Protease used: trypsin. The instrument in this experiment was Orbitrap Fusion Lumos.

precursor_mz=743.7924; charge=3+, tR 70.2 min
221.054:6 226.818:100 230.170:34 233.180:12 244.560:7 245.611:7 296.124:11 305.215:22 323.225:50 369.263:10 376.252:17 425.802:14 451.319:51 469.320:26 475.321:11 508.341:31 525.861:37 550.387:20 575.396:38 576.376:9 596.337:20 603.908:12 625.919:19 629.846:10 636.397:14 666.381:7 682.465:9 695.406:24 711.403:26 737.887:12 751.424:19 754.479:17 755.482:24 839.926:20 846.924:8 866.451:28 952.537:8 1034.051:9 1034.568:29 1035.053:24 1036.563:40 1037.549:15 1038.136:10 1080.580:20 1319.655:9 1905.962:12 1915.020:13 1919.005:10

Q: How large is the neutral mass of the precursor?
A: Using (m/z − 1.00728) × 3, the mass is 2228.355 Da.

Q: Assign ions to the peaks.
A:
tag ion: 305.215
b1++: 369.263
b2++: 425.802
y1: 451.319
b3++: 469.320
y2: 508.341
b4++: 525.861
b5++: 575.396
b6++: 625.919
y3: 636.397
b7++: 682.465
y4: 751.424
y5: 866.451
y7: 1080.580

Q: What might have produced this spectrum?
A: [TMTpro]-K[TMTpro]ISLVTLDDQGK[TMTpro]
Conf.: 99%
Close rivals: none